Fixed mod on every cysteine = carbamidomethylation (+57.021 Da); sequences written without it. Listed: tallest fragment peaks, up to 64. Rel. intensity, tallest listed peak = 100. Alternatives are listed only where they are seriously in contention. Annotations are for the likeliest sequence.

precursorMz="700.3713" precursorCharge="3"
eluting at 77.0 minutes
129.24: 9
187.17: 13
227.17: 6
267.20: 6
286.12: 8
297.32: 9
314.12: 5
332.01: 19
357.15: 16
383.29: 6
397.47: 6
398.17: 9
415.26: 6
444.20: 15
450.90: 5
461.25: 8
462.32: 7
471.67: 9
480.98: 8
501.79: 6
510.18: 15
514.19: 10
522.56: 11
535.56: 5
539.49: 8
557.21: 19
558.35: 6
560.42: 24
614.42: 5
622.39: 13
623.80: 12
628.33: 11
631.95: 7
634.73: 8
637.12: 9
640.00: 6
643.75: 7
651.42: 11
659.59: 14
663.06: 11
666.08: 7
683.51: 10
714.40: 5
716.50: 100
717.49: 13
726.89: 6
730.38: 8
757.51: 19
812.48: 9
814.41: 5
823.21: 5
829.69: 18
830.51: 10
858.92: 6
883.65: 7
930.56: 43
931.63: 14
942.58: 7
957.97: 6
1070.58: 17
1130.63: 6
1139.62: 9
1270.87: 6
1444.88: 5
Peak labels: 332.01 is y_3, 461.25 is y_4, 560.42 is y_5, 659.59 is y_6, 716.50 is y_7, 829.69 is y_8, 415.26 is y_8(2+), 930.56 is y_9, 643.75 is y_12(2+), 357.15 is b_4, 444.20 is b_5, 557.21 is b_6, 628.33 is b_7, 757.51 is b_8, 814.41 is b_9, 942.58 is b_10, 471.67 is b_10(2+), 1070.58 is b_11, 1270.87 is b_13, 812.48 is y_8-NH3, 663.06 is y_13-H2O(2+), 683.51 is b_14-H2O(2+), 129.24 is b_2 or y_1-H2O, 558.35 is b_6 iso1, 717.49 is y_7 iso1, 830.51 is y_8 iso1, 931.63 is y_9 iso1
Top candidate: AGLDSLAEGQQVTLGVVEGQK
Match confidence: 0.99
Alternative assignments: none in contention
Mods: none
Formula: C89H151N25O33
Mass error: +0.7 ppm
Cleavages seen: 15 of 20
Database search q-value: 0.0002
Neutral mass: 2098.092 Da
Residues the ladder does not order: A1-D4, G19-K21

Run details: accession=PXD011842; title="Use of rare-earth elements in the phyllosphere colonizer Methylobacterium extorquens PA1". This sample is of Methylorubrum extorquens PA1 origin. Recorded for this sample: strain: PA1; material: bacterial cells. Digestion of the proteins employed trypsin. Instrument: Orbitrap Fusion; fragmentation: HCD. Fragment masses are of low resolution, good to about 0.5 m/z.